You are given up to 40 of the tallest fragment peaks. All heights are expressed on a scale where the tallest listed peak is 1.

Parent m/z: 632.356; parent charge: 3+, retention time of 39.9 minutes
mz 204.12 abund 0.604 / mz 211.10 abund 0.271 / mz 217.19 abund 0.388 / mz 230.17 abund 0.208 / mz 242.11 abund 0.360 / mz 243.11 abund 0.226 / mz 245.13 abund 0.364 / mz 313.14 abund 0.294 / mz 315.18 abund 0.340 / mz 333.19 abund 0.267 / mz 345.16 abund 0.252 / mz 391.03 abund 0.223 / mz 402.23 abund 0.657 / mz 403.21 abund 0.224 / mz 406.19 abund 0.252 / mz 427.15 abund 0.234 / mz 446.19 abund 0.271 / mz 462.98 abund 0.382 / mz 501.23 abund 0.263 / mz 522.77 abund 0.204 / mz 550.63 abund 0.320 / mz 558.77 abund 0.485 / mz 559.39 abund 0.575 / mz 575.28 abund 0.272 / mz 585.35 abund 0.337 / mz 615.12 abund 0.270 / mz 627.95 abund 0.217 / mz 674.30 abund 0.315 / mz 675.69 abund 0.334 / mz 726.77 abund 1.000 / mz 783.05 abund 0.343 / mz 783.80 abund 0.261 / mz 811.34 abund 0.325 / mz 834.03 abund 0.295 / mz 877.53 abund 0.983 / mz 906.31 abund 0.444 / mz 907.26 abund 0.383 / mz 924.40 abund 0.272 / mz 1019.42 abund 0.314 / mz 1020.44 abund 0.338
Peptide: AASTLTIK[Butyryl]DLHVEIEGK
Probability: 0.90
Could also be: none close
Mods: butyrylation on K8
Elemental formula: C84H143N21O28
Monoisotopic mass: 1894.0411 Da
Share of listed intensity explained: 37%
Bonds covered: 11 of 16
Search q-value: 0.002
Protein match: Vegetative protein 296 (sufC, P80866)
Residues the ladder does not order: A1-S3, I7-D9, G16-K17
Interpreted peaks:
m/z 726.77: y12^2
m/z 204.12: y2
m/z 462.98: y8^2
m/z 783.05: y13^2
m/z 675.69: y11^2
m/z 811.34: y7
m/z 674.30: y6
m/z 313.14: b4-H2O
m/z 575.28: y5
m/z 924.40: y8
m/z 446.19: y4
m/z 333.19: y3
m/z 406.19: y7^2
m/z 427.15: b5-NH3
m/z 230.17: b3

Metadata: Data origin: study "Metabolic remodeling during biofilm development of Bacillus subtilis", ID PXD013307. Derived from Bacillus subtilis subsp. subtilis NCIB 3610 = ATCC 6051 = DSM 10. Sample details: strain: NCIB 3610; material: pellicle biofilm cells; time: 28 h. Digestion protease: trypsin. Ions fragmented via HCD. Fragments were measured at unit resolution, so match them within 0.5 m/z.